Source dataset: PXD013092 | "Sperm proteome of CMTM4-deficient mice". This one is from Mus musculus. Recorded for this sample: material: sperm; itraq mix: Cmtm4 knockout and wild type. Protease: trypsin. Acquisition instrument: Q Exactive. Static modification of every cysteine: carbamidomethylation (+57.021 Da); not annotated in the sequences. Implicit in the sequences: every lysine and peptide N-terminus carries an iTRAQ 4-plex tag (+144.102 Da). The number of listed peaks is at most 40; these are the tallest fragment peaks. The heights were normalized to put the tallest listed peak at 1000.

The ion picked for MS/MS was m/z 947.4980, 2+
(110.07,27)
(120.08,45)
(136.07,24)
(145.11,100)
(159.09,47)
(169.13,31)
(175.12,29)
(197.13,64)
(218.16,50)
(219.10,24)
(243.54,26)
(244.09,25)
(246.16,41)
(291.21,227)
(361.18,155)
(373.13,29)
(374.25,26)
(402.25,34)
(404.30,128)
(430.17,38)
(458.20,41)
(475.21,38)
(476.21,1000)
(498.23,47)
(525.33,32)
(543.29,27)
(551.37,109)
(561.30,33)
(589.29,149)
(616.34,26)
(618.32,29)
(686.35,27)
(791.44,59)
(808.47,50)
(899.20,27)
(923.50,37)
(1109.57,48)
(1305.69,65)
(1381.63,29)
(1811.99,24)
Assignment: TDDIPVWDQEFLK
ID confidence: 99%
Alternatives: none
PTMs: only the fixed ones; Chemical formula: C82[13C]6H132N18[15N]2O26; Theoretical neutral mass: 1892.9764 Da; Intensity explained: 86%; Cleavages seen: 11 of 12; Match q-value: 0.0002; Protein match: S-phase kinase-associated protein 1 (Skp1, Q9WTX5); Observed mass: 1892.981 Da
Annotation:
* 120.08 = immonium F
* 145.11 = whole tag
* 159.09 = immonium W
* 169.13 = internal PV-CO
* 197.13 = internal PV
* 218.16 = a1
* 244.09 = internal DQ
* 246.16 = b1
* 291.21 = y1
* 361.18 = b2
* 373.13 = internal DQE
* 404.30 = y2
* 430.17 = internal WDQ
* 458.20 = b3-H2O
* 476.21 = b3
* 498.23 = internal PVWD
* 551.37 = y3
* 561.30 = a4
* 589.29 = b4
* 686.35 = b5
* 791.44 = y5-NH3
* 808.47 = y5
* 923.50 = y6
* 1109.57 = y7
* 1305.69 = y9